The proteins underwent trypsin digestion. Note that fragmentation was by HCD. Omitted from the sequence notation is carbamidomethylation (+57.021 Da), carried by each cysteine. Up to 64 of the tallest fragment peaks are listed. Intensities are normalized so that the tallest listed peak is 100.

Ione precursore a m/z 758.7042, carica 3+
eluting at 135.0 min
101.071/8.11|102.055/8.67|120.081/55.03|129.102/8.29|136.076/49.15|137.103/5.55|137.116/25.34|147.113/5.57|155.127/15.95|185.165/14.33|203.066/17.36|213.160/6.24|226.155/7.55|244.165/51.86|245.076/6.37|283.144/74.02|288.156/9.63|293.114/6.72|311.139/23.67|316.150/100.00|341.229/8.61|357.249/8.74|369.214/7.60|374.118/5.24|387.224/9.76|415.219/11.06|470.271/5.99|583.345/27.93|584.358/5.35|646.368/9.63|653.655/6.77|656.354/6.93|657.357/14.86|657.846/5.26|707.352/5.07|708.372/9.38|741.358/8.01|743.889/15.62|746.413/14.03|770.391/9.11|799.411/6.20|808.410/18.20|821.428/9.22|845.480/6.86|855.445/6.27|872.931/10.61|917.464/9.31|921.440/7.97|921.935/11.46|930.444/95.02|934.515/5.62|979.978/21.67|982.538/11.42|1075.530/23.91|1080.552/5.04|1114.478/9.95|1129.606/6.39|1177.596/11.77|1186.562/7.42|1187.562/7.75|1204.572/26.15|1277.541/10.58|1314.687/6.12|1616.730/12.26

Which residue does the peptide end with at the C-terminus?
Lysine (K)

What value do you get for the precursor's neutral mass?
A neutral mass of 2273.091 Da follows from (m/z − 1.00728) × 3.

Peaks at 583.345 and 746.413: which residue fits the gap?
That is a gap of 163.068, so it matches tyrosine (Y) (residue mass 163.063).

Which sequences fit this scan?
SDLVN(deam)EEATGQFHVYPELPK (confidence 0.99)

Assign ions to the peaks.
{"316.150": "b3", "930.444": "y16++", "120.081": "F immonium", "244.165": "y2", "136.076": "Y immonium", "583.345": "y5", "979.978": "y17++", "808.410": "y14++", "203.066": "b2", "743.889": "y13++", "185.165": "internal LV-CO", "746.413": "y6", "921.935": "y16-NH3++", "982.538": "y8", "415.219": "b4", "872.931": "y15++", "387.224": "a4", "288.156": "a3", "708.372": "y12++", "357.249": "y3", "102.055": "E immonium", "129.102": "y1-H2O", "101.071": "Q immonium", "921.440": "y16-H2O++", "226.155": "y2-H2O", "845.480": "y7", "653.655": "y17+++", "1129.606": "y9", "245.076": "internal N(deam)E", "213.160": "internal LV", "799.411": "y14-H2O++", "1314.687": "y11", "147.113": "y1", "657.846": "y11++", "374.118": "internal N(deam)EE"}